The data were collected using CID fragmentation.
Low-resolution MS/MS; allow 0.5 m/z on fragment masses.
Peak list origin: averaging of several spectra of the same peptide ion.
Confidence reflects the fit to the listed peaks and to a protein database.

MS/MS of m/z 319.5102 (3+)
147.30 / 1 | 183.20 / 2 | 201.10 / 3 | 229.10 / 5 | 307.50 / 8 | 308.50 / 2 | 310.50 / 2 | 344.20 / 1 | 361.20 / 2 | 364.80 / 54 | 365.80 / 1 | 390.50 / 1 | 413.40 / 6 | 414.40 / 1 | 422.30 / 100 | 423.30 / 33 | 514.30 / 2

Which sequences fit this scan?
  LDDVNRPK, probability 0.99

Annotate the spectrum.
a2 at 201.10; b2 at 229.10; y5 2+ at 307.50; y6 2+ at 364.80; y7-H2O 2+ at 413.40; y7 2+ at 422.30

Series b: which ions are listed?
b2.

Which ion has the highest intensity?
Ion y7 2+ is the peak at m/z 422.30: the last 7 residues (DDVNRPK), charge 2+.

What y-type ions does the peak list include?
y5, y6 and y7.

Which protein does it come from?
CDP-diacylglycerol--serine O-phosphatidyltransferase PssA (pssA, P23830), residues 200 to 207.